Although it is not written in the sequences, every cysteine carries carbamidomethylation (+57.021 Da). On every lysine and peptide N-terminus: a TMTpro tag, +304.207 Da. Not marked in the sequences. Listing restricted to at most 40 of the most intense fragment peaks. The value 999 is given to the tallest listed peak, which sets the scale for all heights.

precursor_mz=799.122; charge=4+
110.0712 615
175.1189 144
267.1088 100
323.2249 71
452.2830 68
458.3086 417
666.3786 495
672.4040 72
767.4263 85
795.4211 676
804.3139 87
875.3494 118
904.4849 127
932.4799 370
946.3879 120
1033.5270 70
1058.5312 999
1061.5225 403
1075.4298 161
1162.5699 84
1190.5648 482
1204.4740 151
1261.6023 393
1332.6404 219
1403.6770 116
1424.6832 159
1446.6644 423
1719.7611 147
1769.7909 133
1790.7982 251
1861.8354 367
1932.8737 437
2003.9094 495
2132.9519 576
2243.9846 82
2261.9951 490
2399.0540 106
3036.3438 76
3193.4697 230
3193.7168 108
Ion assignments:
y1 175.12
y4 458.31
y6 672.40
y9 1058.53
y13 1424.68
y16 1719.76
y17 1790.80
y18 1861.84
y19 1932.87
y20 2003.91
y21 2132.95
y22 2262.00
y23 2399.05
b1 452.28
b3 666.38
b4 795.42
b5 932.48
b6 1061.52
b7 1190.56
b8 1261.60
b9 1332.64
b10 1403.68
b14 1769.79
y22-18 2243.98
a4 767.43
a5 904.48
a6 1033.53
a7 1162.57
precursor 3193.47
int(EH) 267.11
immonium H 110.07
Sequences that fit: {"FVDEHEEAAAASGEPGPDPCEVDGLLR plus a sodium ion in place of a proton (+21.982 Da), site not determined": 0.90}
Protein: Actin-related protein 2/3 complex subunit 5-like protein (Arpc5l, A1L108)
Protein positions: 23-49
Observed mass: 3192.459 Da

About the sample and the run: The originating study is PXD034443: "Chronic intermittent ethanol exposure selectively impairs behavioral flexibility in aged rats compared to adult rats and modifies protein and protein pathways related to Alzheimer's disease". Sample from Rattus norvegicus. Conditions of this sample: material: hippocampus; time: aged (70 weeks old at start); tmt mix: ethanol gavage and water gavage rats; fraction: 5. Proteins were proteolysed with trypsin. The instrument in this experiment was Q Exactive HF.